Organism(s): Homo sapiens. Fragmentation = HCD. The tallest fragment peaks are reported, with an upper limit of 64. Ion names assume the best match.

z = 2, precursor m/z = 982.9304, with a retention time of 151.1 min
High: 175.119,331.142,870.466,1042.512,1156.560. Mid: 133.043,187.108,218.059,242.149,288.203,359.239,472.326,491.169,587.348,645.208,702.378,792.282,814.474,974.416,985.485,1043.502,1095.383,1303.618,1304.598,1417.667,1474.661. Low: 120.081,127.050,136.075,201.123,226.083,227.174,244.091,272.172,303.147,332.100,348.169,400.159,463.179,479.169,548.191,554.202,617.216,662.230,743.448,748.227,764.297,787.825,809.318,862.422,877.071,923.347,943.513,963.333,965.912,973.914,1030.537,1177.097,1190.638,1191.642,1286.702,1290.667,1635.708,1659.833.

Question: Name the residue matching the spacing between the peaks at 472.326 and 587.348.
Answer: The spacing comes out at 115.022. That corresponds to aspartate (D), residue mass 115.027.

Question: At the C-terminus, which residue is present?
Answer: Arginine [R].

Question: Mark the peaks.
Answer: 175.119 is y1, 288.203 is y2, 359.239 is y3, 472.326 is y4, 587.348 is y5, 702.378 is y6, 870.466 is y8, 985.485 is y9, 1042.512 is y10, 1156.560 is y11, 1303.618 is y12, 1417.667 is y13, 218.059 is b2, 331.142 is b3, 491.169 is b4, 548.191 is b5, 662.230 is b6, 809.318 is b7, 923.347 is b8, 1095.383 is b10, 645.208 is b6-17, 792.282 is b7-17, 963.333 is b9-17, 133.043 is a1, 303.147 is a3, 463.179 is a4, 973.914 is p-18^2, 974.416 is p-17^2, 332.100 is C[+57.0215]GN internal, 479.169 is C[+57.0215]GNF internal, 120.081 is Imm-F

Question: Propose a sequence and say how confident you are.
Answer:
* C[+57.0215]GLC[+57.0215]GNFNGDPADDLALR: confident, 99%